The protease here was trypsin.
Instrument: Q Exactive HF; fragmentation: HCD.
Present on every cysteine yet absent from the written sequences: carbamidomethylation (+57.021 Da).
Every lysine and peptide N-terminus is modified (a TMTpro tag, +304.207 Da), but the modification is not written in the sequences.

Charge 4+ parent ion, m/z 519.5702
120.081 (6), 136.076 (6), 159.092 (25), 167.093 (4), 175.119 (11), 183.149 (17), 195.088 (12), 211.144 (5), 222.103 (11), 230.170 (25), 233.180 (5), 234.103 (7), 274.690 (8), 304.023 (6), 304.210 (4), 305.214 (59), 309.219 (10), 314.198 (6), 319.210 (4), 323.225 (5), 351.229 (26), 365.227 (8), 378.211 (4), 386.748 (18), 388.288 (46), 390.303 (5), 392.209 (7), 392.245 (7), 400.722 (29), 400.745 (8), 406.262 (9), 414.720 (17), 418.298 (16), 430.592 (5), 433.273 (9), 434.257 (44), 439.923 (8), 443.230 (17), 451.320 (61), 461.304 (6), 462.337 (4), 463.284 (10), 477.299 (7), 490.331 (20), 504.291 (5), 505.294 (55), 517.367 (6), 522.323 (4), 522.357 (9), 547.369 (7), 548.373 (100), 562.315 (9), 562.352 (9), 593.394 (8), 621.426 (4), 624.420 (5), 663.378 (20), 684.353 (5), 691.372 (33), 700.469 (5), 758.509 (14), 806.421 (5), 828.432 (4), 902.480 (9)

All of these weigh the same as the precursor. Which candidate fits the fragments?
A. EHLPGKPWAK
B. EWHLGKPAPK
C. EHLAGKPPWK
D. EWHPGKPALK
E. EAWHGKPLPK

E

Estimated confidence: 0.99
Fragment ions: 159.092 = imm W, 167.093 = int(HG-CO), 183.149 = int(PL-CO), 195.088 = int(HG), 211.144 = int(PL), 274.690 = y2++, 305.214 = whole tag, 406.262 = a1+, 414.720 = b4++, 434.257 = b1+, 439.923 = b6+++, 443.230 = b5++, 451.320 = y1+, 462.337 = int(GK-CO), 477.299 = a2+, 490.331 = int(GK), 505.294 = b2+, 548.373 = y2+, 624.420 = y6++, 663.378 = a3+, 691.372 = b3+, 700.469 = int(GKPL), 758.509 = y4+, 828.432 = b4+